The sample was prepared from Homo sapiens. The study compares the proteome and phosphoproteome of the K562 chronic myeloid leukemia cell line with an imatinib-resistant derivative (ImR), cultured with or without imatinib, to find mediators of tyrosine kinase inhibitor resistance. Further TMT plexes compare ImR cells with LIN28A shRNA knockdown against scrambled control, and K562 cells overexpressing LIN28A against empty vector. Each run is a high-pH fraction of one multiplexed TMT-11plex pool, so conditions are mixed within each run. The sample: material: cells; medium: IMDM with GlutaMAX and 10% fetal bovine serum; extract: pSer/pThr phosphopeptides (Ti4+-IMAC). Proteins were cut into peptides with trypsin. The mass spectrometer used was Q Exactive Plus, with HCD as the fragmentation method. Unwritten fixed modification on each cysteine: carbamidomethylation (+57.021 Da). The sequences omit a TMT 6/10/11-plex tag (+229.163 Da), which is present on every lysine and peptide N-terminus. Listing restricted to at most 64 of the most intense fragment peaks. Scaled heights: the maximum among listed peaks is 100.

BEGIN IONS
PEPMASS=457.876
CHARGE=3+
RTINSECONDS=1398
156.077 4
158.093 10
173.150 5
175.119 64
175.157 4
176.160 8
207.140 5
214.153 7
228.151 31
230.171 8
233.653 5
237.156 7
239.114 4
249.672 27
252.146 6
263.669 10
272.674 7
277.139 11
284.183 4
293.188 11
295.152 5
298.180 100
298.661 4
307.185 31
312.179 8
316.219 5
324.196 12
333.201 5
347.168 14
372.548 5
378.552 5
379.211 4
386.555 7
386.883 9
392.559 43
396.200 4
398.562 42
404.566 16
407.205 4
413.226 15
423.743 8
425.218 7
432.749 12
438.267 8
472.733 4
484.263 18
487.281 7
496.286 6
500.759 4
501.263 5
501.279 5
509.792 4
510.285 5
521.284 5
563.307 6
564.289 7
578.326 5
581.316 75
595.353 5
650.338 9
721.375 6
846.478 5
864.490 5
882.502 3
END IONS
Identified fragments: 175.12 is y1 +R, 312.18 is y2 +H, 413.23 is y3 +T, 484.26 is y4 +A, 581.32 is y5 +P, 277.14 is b2++ +S[+79.9663]R, 158.09 is y1-NH3, 295.15 is y2-NH3, 396.20 is y3-NH3, 563.31 is y5-H2O, 564.29 is y5-NH3, 650.34 is y6-H3PO4, 721.38 is y7-H3PO4, 228.15 is b2-H3PO4++, 263.67 is b3-H3PO4++, 347.17 is b4-H3PO4++, 425.22 is prec-H3PO4+++, 407.21 is PATH internal, 230.17 is tag ion
Peptide call: S[+79.9663]RAS[+79.9663]PATHR - 99%
Calculated mass: 1370.6060 Da; Matched intensity: 39%; Bond coverage: 6 of 8; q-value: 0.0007; Protein match: Serine/arginine repetitive matrix protein 2 (SRRM2, Q9UQ35); Precursor neutral mass: 1370.606 Da